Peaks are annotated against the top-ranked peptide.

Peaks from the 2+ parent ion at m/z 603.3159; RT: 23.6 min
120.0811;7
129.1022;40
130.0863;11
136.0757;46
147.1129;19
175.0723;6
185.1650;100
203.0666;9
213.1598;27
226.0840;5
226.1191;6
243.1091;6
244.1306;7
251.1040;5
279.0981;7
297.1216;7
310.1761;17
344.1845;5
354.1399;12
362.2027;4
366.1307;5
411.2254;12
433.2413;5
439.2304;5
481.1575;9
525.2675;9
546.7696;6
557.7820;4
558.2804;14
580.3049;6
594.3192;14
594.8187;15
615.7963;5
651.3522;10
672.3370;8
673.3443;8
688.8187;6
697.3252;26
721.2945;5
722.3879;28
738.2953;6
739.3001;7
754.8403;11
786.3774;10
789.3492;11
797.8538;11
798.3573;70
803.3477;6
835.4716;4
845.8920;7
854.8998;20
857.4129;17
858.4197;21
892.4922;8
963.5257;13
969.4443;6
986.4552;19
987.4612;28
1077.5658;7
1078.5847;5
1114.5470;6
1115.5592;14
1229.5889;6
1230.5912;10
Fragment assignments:
y1: 147.1129
y3: 362.2027
y4: 433.2413
y5: 580.3049
y6: 651.3522
y7: 722.3879
y8: 835.4716
y9: 892.4922
y10: 963.5257
y11: 1077.5658
b2: 243.1091
y1-H2O: 129.1022
y1-NH3: 130.0863
b2-NH3: 226.0840
b3-NH3: 297.1216
b4-NH3: 354.1399
precursor-H2O 2+: 594.3192
F immonium: 120.0811
precursor-H2O 2+ 13C: 594.8187
What it could be:
1. QNAGIAAFANTK	90%
Chemical formula: C52H84N16O17 | Calculated monoisotopic mass: 1204.6200 Da | Mass error: -2.3 ppm | Cleavages seen: 10 of 11 | Species: Cellulophaga lytica | Order not shown by the fragments: N10-T11
Probable second peptide in the scan: VLSDYDKEANFNTYK, charge 3, m/z 602.96; its peaks: b2 213.1598, y2 310.1761, y3 411.2254, y4 525.2675, y5 672.3370, y6 786.3774, y7 857.4129, y8 986.4552, y9 1114.5470, y10 1229.5889

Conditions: The study's record names Cellulophaga lytica and Pseudosulfitobacter pseudonitzschiae. Sample conditions: material: cells from agar colonies; medium: RMAR agar (1.2% agar). The protein sample was treated with trypsin for digestion. Setup: Orbitrap Exploris 480, HCD.